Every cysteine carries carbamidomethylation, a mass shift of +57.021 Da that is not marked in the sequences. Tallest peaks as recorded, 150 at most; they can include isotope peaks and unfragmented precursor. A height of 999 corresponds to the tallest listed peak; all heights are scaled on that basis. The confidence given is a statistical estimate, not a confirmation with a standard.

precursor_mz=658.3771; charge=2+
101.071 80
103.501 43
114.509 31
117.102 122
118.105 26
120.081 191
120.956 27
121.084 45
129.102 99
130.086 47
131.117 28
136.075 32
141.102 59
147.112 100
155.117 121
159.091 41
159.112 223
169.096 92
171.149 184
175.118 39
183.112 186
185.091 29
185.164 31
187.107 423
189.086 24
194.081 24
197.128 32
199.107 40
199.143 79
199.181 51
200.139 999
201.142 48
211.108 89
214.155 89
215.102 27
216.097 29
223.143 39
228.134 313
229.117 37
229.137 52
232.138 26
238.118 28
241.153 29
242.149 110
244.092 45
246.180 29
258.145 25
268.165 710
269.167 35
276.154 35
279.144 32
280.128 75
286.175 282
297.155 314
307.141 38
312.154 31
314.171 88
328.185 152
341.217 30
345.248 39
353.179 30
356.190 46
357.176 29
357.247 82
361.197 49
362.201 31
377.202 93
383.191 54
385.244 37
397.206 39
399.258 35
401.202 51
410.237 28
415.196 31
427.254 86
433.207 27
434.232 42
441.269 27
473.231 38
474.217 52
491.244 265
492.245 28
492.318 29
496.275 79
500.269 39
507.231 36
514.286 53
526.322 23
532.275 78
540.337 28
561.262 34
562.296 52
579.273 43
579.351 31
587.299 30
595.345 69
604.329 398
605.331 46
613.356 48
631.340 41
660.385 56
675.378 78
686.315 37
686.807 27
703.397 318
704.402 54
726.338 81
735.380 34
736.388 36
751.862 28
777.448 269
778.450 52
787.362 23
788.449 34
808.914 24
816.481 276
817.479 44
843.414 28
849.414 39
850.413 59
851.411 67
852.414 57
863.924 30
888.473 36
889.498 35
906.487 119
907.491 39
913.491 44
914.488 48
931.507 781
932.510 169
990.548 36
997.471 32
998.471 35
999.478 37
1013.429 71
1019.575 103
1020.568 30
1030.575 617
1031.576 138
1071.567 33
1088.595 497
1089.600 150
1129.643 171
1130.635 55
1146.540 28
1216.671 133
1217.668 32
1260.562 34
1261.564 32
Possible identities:
  VSVVDLVINTEK: very high, 99%
PTMs: none | Chemical formula: C58H102N14O20 | Monoisotopic mass: 1314.7395 Da | Bonds covered: 11 of 11 | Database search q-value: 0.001 | Source protein: Glyceraldehyde-3-phosphate dehydrogenase (AXG93_812s1060, A0A176VZ06) | Termini: one end was not made by the enzyme
Explained peaks:
mz,ion
147.112,y(1)+
276.154,y(2)+
377.202,y(3)+
491.244,y(4)+
604.329,y(5)+
703.397,y(6)+
816.481,y(7)+
931.507,y(8)+
1030.575,y(9)+
1129.643,y(10)+
1216.671,y(11)+
187.107,b(2)+
286.175,b(3)+
385.244,b(4)+
500.269,b(5)+
613.356,b(6)+
129.102,y(1)-H2O+
130.086,y(1)-NH3+
258.145,y(2)-H2O+
473.231,y(4)-H2O+
474.217,y(4)-NH3+
587.299,y(5)-NH3+
913.491,y(8)-H2O+
914.488,y(8)-NH3+
169.096,b(2)-H2O+
268.165,b(3)-H2O+
595.345,b(6)-H2O+
159.112,a(2)+
357.247,a(4)+
171.149,VV-CO internal
199.143,VV internal
200.139,IN-CO internal
215.102,VD internal
216.097,NT internal
228.134,IN internal
229.117,DL internal
314.171,VVD internal
328.185,VDL internal
401.202,SVVD internal
427.254,VVDL internal
441.269,DLVI internal
201.142,IN-CO internal iso1
229.137,IN internal iso1
269.167,b(3)-H2O+ iso1
492.245,y(4)+ iso1
605.331,y(5)+ iso1
704.402,y(6)+ iso1
817.479,y(7)+ iso1
932.510,y(8)+ iso1
1031.576,y(9)+ iso1
1217.668,y(11)+ iso1

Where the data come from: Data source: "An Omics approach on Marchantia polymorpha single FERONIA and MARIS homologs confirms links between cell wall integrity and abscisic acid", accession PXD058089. Organism: Marchantia polymorpha. The proteins underwent trypsin digestion. How were the spectra acquired? On Q Exactive Plus, using HCD.